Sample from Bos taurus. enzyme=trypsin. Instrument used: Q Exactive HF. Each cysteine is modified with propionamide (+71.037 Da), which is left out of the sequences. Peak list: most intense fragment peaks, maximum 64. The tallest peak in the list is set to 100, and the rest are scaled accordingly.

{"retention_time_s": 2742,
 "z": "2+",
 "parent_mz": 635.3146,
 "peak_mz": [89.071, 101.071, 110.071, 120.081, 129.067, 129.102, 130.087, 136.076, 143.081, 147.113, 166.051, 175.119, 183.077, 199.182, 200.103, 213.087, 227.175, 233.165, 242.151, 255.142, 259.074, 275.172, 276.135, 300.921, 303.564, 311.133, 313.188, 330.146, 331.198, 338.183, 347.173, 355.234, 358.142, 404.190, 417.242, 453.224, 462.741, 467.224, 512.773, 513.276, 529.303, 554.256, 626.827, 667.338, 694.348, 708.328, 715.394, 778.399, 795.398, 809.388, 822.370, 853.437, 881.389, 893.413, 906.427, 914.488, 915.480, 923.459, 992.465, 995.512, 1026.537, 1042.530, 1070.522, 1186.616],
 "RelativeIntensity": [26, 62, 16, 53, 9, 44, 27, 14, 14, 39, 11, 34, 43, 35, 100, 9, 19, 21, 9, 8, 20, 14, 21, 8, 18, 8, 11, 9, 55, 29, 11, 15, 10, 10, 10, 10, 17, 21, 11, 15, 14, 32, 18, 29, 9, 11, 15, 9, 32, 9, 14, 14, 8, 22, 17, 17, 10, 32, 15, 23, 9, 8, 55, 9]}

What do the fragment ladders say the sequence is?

Charge 2+ and m/z 635.3146 put the neutral mass of the precursor at 1268.615 Da.

y series, reading in from the C-terminus, initial value water plus a proton (19.018):
y1 175.119: +156.101 = R
y2 338.183: +163.064 = Y
y3 467.224: +129.041 = E
y4 554.256: +87.032 = S
y5 667.338: +113.082 = L/I
y6 795.398: +128.060 = Q
y7 923.459: +128.061 = Q
y8 1070.522: +147.063 = F
MH+ exceeds the last y ion by 199.10, corresponding to possibly A + Q (order not shown)

b ions: N-terminus first, starting mass one proton (1.007):
b2 200.103: +199.096 = possibly A + Q (order not shown)
b3 347.173: +147.070 = F

From these steps alone: <199.096>FQQLSEYR. Any L could be I.

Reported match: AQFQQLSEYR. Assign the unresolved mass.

199.096 Da is AQ, whose residues add up to 199.096.
Calculated mass 1268.615 Da; observed 1268.615 Da.

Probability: 0.99
Explained peaks: 175.12 y1, 338.18 y2, 467.22 y3, 554.26 y4, 667.34 y5, 795.40 y6, 923.46 y7, 1070.52 y8, 200.10 b2, 347.17 b3, 906.43 y7-NH3, 453.22 y7-H2O(2+), 183.08 b2-NH3, 330.15 b3-NH3, 404.19 QFQ internal, 101.07 imm. Q, 120.08 imm. F, 136.08 imm. Y
Probable co-eluting peptide: LLQAQGVEVPSK (2+), giving 147.11 y1, 227.18 b2, 331.20 y3, 355.23 b3, 715.39 y7, 914.49 y9